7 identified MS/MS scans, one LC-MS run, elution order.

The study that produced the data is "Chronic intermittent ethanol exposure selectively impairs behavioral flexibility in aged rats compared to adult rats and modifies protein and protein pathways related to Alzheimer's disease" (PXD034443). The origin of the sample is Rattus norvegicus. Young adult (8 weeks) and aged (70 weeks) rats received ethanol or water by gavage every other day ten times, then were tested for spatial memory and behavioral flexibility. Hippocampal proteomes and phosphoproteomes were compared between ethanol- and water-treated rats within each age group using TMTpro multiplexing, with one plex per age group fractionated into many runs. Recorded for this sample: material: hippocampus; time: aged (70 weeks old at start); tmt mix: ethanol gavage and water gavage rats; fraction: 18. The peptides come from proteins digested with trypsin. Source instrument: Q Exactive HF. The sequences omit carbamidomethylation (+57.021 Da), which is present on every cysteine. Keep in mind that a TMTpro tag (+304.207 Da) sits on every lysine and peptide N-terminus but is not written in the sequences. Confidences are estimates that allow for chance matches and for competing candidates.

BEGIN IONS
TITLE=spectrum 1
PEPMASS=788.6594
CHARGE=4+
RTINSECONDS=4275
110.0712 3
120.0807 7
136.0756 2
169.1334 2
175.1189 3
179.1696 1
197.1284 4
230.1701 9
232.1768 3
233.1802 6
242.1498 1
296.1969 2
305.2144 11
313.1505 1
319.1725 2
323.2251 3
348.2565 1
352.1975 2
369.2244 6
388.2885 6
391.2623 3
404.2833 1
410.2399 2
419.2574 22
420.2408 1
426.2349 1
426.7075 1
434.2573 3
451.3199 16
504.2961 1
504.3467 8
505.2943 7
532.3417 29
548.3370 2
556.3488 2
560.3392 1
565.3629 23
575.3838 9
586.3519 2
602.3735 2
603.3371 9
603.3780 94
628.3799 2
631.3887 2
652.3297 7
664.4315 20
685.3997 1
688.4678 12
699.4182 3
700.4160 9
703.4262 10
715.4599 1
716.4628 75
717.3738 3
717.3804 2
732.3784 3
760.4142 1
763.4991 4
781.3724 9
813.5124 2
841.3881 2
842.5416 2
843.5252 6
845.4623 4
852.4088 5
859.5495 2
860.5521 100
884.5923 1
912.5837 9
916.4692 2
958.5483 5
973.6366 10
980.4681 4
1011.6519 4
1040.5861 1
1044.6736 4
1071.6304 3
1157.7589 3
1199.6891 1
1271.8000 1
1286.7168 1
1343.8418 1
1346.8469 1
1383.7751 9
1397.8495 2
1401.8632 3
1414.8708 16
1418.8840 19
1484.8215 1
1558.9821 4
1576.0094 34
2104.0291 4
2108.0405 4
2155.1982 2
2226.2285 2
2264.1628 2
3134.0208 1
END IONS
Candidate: EAM[+15.9949]EAQIQNFGQTPSQLLIEPHPPR
How sure: probable, 90%
Alternatives: none close
Peaks accounted for: 110.07 -> imm. H, 120.08 -> imm. F, 175.12 -> y1, 305.21 -> tag ion, 352.20 -> y3-NH3, 369.22 -> y3, 434.26 -> b1, 505.29 -> b2, 603.34 -> y5, 652.33 -> b3, 717.37 -> b4-CH4SO, 732.38 -> y6, 781.37 -> b4, 845.46 -> y7, 852.41 -> b5, 916.47 -> b6-CH4SO, 958.55 -> y8, 980.47 -> b6, 1071.63 -> y9, 1199.69 -> y10, 1286.72 -> y11, 1383.78 -> y12, 1484.82 -> y13

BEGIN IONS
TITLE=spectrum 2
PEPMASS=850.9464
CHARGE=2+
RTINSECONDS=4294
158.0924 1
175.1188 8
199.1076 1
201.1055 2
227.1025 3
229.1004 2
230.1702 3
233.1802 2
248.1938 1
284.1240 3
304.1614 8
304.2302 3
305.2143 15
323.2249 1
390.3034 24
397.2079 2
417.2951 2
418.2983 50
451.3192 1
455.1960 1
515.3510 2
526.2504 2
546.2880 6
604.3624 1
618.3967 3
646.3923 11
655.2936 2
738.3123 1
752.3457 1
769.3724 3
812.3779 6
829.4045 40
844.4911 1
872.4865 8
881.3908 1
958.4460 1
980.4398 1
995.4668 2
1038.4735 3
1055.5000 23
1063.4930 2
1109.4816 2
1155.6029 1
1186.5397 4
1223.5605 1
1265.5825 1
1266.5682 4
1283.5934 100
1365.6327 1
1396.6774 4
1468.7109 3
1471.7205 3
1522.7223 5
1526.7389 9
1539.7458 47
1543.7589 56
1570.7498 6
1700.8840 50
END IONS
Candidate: LPMPEPGELEER
How sure: confident, 99%
Alternatives: none close
Peaks accounted for: 158.09 -> y1-NH3, 175.12 -> y1, 199.11 -> int(PE-CO), 201.11 -> int(PM-CO), 227.10 -> int(PE), 229.10 -> int(PM), 284.12 -> int(EPG), 304.16 -> y2, 305.21 -> tag ion, 390.30 -> a1, 397.21 -> int(PGEL), 418.30 -> b1, 455.20 -> int(PMPE), 515.35 -> b2, 526.25 -> int(PGELE), 546.29 -> y4, 618.40 -> a3, 646.39 -> b3, 655.29 -> int(PGELEE), 812.38 -> y7-NH3, 829.40 -> y7, 844.49 -> a5, 872.49 -> b5, 958.45 -> y8, 1038.47 -> y9-NH3, 1055.50 -> y9, 1155.60 -> b8, 1186.54 -> y10, 1265.58 -> y11-H2O, 1266.57 -> y11-NH3, 1283.59 -> y11, 1700.88 -> precursor

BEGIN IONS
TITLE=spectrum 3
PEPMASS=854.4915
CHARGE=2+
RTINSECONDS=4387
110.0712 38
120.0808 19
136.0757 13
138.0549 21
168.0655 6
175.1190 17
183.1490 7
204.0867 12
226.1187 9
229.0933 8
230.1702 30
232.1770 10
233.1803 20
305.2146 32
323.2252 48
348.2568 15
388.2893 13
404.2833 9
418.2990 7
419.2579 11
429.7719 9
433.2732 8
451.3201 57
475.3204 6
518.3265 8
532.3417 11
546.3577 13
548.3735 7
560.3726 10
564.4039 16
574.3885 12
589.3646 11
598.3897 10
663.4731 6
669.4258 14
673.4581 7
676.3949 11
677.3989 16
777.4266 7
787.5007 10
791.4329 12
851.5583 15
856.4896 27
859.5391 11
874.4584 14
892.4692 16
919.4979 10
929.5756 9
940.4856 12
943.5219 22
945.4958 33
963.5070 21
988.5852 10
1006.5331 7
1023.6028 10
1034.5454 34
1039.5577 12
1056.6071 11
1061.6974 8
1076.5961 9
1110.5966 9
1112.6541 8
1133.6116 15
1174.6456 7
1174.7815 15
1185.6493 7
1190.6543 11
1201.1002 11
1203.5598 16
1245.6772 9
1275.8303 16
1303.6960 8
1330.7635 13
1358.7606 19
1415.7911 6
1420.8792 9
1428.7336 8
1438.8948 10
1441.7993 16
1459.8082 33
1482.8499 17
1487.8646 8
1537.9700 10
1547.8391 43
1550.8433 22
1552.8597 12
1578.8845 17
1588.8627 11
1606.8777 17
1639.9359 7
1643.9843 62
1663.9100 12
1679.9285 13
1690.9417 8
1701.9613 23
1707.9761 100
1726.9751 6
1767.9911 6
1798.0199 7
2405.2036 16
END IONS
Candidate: NVAMGYVAFK
How sure: probable, 90%
Alternatives: none close
Peaks accounted for: 120.08 -> imm. F, 136.08 -> imm. Y, 305.21 -> tag ion, 419.26 -> b1, 451.32 -> y1, 518.33 -> b2, 589.36 -> b3, 598.39 -> y2, 669.43 -> y3, 777.43 -> b5, 940.49 -> b6, 988.59 -> y6, 1039.56 -> b7, 1110.60 -> b8, 1190.65 -> y8, 1707.98 -> precursor

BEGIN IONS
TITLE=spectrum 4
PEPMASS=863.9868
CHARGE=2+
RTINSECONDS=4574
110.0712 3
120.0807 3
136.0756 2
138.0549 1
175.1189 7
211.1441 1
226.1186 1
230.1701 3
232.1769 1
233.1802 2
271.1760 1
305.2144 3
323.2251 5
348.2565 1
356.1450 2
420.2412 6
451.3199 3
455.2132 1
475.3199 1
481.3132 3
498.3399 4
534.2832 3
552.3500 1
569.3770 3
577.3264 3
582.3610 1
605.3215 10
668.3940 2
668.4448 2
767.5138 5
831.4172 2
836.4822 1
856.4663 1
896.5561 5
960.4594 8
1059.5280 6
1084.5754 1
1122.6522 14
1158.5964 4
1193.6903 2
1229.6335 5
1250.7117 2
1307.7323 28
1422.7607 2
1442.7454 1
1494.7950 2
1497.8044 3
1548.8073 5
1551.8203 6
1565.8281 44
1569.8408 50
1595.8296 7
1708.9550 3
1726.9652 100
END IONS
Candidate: DGGAPEEVVAPLLR
How sure: confident, 99%
Alternatives: none close
Peaks accounted for: 175.12 -> y1, 226.12 -> int(GAP), 271.18 -> y2-NH3, 305.21 -> tag ion, 356.15 -> int(PEE), 420.24 -> b1, 455.21 -> int(PEEV), 481.31 -> y4-NH3, 498.34 -> y4, 534.28 -> b3, 552.35 -> y5-NH3, 569.38 -> y5, 577.33 -> a4, 605.32 -> b4, 668.44 -> y6, 767.51 -> y7, 831.42 -> b6, 896.56 -> y8, 960.46 -> b7, 1059.53 -> b8, 1122.65 -> y10, 1158.60 -> b9, 1193.69 -> y11, 1229.63 -> b10, 1250.71 -> y12, 1307.73 -> y13, 1726.97 -> precursor

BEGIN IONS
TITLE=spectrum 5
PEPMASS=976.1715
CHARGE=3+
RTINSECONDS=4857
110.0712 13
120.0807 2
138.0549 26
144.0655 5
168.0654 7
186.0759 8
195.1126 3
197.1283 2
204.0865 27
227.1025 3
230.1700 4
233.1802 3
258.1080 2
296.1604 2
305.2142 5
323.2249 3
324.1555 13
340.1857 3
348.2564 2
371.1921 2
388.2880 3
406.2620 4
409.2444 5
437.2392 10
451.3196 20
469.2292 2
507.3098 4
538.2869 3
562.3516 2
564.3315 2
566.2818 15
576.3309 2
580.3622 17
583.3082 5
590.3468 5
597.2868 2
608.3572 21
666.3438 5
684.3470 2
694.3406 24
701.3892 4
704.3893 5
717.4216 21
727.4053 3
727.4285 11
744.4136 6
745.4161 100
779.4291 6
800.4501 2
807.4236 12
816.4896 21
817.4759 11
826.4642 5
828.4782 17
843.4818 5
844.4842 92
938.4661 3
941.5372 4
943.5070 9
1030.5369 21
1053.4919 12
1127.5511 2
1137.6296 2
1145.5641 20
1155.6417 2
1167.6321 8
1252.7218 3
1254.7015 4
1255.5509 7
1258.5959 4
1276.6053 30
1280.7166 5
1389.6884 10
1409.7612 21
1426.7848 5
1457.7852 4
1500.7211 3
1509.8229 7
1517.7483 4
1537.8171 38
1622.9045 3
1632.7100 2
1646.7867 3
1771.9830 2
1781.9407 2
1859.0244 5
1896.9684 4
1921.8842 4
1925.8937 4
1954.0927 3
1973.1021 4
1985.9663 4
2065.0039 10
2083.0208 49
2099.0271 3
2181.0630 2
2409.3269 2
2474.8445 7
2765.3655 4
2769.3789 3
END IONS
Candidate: TTTHVPPELEQIMDSDTFEK
How sure: confident, 99%
Alternatives: none close
Peaks accounted for: 110.07 -> imm. H, 120.08 -> imm. F, 195.11 -> int(PP), 197.13 -> int(VP), 227.10 -> int(PE), 258.11 -> int(EQ), 305.21 -> tag ion, 324.16 -> int(PPE), 340.19 -> int(PEL), 371.19 -> int(LEQ), 406.26 -> b1, 437.24 -> int(PPEL), 451.32 -> y1, 469.23 -> int(PELE), 507.31 -> b2, 562.35 -> y2-H2O, 566.28 -> int(PPELE), 580.36 -> y2, 590.35 -> b3-H2O, 597.29 -> int(PELEQ), 608.36 -> b3, 694.34 -> int(PPELEQ), 717.42 -> a4, 727.41 -> b4-H2O, 727.43 -> y3, 745.42 -> b4, 816.49 -> a5, 828.48 -> y4, 844.48 -> b5, 941.54 -> b6, 943.51 -> y5, 1030.54 -> y6, 1127.55 -> y7-H2O, 1145.56 -> y7, 1167.63 -> b8, 1252.72 -> a9, 1258.60 -> y8-H2O, 1276.61 -> y8, 1280.72 -> b9, 1389.69 -> y9, 1409.76 -> b10, 1500.72 -> y10-NH3, 1509.82 -> a11, 1517.75 -> y10, 1537.82 -> b11, 1646.79 -> y11, 1781.94 -> b13, 1896.97 -> b14, 1985.97 -> y14, 2065.00 -> y15-H2O, 2083.02 -> y15, 2099.03 -> b16

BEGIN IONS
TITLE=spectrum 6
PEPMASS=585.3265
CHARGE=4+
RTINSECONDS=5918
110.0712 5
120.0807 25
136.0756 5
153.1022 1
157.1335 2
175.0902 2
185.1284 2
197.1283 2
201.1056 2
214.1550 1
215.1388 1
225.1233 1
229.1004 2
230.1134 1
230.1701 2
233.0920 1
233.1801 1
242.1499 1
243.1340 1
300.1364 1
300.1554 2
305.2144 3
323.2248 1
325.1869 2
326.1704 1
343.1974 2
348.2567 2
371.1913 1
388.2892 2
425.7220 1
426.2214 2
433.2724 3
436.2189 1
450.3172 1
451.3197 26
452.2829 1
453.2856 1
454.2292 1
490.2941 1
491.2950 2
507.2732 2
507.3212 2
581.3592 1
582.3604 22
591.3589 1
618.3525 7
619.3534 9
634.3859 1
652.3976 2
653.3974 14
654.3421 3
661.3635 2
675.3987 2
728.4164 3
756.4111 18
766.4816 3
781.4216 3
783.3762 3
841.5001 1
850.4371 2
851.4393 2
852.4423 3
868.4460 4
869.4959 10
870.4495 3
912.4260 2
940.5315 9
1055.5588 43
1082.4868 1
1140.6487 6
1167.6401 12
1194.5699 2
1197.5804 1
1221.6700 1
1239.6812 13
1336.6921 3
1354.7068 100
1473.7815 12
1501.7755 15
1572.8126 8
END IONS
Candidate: WQHLADLADFALAMK
How sure: confident, 99%
Alternatives: none close
Peaks accounted for: 110.07 -> imm. H, 120.08 -> imm. F, 157.13 -> int(LA-CO), 185.13 -> int(LA), 300.16 -> int(LAD), 305.21 -> tag ion, 371.19 -> int(ADLA), 451.32 -> y1, 491.30 -> b1, 582.36 -> y2, 591.36 -> a2, 619.35 -> b2, 653.40 -> y3, 728.42 -> a3, 756.41 -> b3, 766.48 -> y4, 841.50 -> a4, 869.50 -> b4, 870.45 -> b13-NH3^2+, 940.53 -> b5, 1055.56 -> b6, 1221.67 -> b8-H2O, 1239.68 -> b8, 1336.69 -> b9-H2O, 1354.71 -> b9, 1473.78 -> a10, 1501.78 -> b10, 1572.81 -> b11

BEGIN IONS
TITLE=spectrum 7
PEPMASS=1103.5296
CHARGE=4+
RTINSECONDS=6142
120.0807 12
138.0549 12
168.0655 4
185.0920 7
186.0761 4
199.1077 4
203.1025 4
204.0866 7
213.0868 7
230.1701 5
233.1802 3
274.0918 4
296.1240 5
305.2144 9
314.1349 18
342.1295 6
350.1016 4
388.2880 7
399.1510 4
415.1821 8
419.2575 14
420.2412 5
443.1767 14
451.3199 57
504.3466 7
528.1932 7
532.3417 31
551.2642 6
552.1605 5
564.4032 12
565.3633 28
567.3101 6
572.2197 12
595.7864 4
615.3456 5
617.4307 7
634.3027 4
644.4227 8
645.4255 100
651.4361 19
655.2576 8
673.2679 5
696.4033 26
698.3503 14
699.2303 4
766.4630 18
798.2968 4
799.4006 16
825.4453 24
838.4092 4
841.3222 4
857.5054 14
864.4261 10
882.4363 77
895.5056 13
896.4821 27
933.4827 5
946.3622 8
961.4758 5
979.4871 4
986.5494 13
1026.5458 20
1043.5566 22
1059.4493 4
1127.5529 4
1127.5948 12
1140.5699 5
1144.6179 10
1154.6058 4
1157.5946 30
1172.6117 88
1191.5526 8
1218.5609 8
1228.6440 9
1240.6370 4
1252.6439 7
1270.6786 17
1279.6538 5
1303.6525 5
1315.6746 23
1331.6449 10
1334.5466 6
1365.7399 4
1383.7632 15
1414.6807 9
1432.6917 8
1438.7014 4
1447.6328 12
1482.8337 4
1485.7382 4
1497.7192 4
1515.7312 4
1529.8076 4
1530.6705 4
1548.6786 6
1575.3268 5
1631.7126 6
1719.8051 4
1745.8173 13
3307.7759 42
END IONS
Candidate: NILPDEGEPTDEETTGDISDSM[+15.9949]DFVLLNFAEMNK
How sure: confident, 99%
Alternatives: none close
Peaks accounted for: 120.08 -> imm. F, 185.09 -> int(PD-CO), 199.11 -> int(PT), 203.10 -> int(TT), 213.09 -> int(PD), 296.12 -> int(PTD-H2O), 305.21 -> tag ion, 314.13 -> int(PTD), 342.13 -> int(PDE), 350.10 -> int(DSM[+15.9949]), 399.15 -> int(PDEG), 419.26 -> b1, 443.18 -> int(EPTD), 451.32 -> y1, 504.35 -> a2, 528.19 -> int(PDEGE), 532.34 -> b2, 565.36 -> y2, 572.22 -> int(PTDEE), 617.43 -> a3, 645.43 -> b3, 673.27 -> int(PTDEET), 696.40 -> y3, 825.45 -> y4, 857.51 -> b5, 896.48 -> y5, 986.55 -> b6, 1026.55 -> b7-NH3, 1140.57 -> y7-NH3, 1144.62 -> a8, 1154.61 -> b8-H2O, 1157.59 -> y7, 1172.61 -> b8, 1252.64 -> b9-NH3, 1270.68 -> y8, 1365.74 -> y9-H2O, 1383.76 -> y9, 1482.83 -> y10, 1485.74 -> b11